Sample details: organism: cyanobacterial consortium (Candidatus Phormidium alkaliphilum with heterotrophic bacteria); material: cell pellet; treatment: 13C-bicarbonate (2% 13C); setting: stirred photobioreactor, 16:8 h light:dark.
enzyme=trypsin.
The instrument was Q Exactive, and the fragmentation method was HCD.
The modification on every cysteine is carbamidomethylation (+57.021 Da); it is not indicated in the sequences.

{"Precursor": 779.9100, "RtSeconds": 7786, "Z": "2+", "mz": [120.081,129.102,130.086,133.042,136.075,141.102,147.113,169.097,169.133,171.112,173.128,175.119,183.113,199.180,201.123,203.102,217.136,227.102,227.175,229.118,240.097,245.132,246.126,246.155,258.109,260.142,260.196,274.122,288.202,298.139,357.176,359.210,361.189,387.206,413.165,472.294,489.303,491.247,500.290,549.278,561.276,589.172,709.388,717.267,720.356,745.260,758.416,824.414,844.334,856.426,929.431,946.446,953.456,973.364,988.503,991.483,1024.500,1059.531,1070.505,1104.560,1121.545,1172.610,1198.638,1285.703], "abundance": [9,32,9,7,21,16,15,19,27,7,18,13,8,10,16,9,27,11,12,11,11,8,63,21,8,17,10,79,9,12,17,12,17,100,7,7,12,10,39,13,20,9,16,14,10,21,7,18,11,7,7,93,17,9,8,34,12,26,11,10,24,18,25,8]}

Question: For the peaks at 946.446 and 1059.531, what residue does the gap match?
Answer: For a gap of 113.085, the match is leucine or isoleucine (L/I), with residue mass 113.084.

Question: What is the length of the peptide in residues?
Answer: The peptide is 13 residues long.

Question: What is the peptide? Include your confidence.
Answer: CLIIIPETQSQEK
How sure: 0.99
Not ruled out: n/a

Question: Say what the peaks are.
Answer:
ion	m/z
y1-H2O	129.102
y1-NH3	130.086
a1	133.042
y1	147.113
LI-CO internal	199.180
PE internal	227.102
LI internal	227.175
QE-H2O internal	240.097
a2	246.126
QE internal	258.109
b2	274.122
a3	359.210
b3	387.206
a4	472.294
y4	491.247
b4	500.290
y6	720.356
y8	946.446
y9	1059.531
y10	1172.610
y11	1285.703

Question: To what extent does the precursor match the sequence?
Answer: Taking 779.9109 as the calculated m/z, the error equals -1.2 ppm.

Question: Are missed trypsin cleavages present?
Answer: Missed sites: 0.